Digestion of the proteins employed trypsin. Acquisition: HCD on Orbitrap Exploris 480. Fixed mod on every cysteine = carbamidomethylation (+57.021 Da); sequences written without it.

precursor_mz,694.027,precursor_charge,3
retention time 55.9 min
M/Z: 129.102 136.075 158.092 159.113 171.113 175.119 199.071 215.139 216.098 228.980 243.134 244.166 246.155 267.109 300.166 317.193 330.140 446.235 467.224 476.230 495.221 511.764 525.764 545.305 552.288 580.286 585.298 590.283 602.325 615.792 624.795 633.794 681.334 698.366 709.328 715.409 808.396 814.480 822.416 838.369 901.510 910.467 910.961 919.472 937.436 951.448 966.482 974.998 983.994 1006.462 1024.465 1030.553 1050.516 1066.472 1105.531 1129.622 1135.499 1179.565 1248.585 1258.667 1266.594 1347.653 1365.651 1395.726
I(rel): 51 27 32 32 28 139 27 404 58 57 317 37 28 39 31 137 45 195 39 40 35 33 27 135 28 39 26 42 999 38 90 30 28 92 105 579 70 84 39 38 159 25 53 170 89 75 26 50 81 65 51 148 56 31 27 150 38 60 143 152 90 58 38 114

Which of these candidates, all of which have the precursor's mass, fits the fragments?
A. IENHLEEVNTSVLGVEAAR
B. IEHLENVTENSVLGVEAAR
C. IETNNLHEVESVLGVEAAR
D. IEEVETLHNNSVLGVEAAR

Result: C, IETNNLHEVESVLGVEAAR. Count of matched b and y ions: 17 for A, 17 for B, 27 for C and 17 for D.

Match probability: 99%
Fragment assignments:
* 175.12 = y1 +R
* 246.16 = y2 +A
* 317.19 = y3 +A
* 446.24 = y4 +E
* 545.31 = y5 +V
* 602.33 = y6 +G
* 715.41 = y7 +L
* 814.48 = y8 +V
* 901.51 = y9 +S
* 1030.55 = y10 +E
* 1129.62 = y11 +V
* 1258.67 = y12 +E
* 1395.73 = y13 +H
* 698.37 = y13++
* 919.47 = y17++
* 983.99 = y18++ +E
* 243.13 = b2 +IE
* 822.42 = b7
* 951.45 = b8 +E
* 476.23 = b8++
* 1050.52 = b9 +V
* 525.76 = b9++
* 1179.57 = b10 +E
* 590.28 = b10++
* 1266.59 = b11 +S
* 633.79 = b11++
* 1365.65 = b12 +V
* 158.09 = y1-NH3
* 300.17 = y3-NH3
* 585.30 = y6-NH3
* 910.47 = y17-H2O++
* 910.96 = y17-NH3++
* 975.00 = y18-H2O++
* 467.22 = b8-H2O++
* 1248.59 = b11-H2O
* 624.80 = b11-H2O++
* 1347.65 = b12-H2O
* 215.14 = a2
* 171.11 = LG internal
* 216.10 = TN internal
* 267.11 = HE internal
* 330.14 = TNN internal
* 495.22 = HEVE internal